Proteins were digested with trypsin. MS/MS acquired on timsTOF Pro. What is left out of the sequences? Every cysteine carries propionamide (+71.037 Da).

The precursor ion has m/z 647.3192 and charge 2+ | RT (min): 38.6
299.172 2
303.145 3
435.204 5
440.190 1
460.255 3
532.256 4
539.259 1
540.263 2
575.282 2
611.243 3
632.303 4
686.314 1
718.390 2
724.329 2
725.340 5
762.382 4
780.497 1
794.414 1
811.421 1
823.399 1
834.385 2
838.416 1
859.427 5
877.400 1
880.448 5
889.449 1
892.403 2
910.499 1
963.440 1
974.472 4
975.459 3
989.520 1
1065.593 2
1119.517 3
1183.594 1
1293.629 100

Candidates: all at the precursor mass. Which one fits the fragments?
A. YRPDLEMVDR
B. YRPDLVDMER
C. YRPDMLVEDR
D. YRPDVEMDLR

The peptide is YRPDLVDMER (B).

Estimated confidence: 0.99
Fragment assignments: 1293.629 (p+), 859.427 (b7+), 435.204 (y3+), 762.382 (y6+), 532.256 (b4+), 974.472 (y8+), 303.145 (b2-NH3+), 1119.517 (b9+), 877.400 (y7+)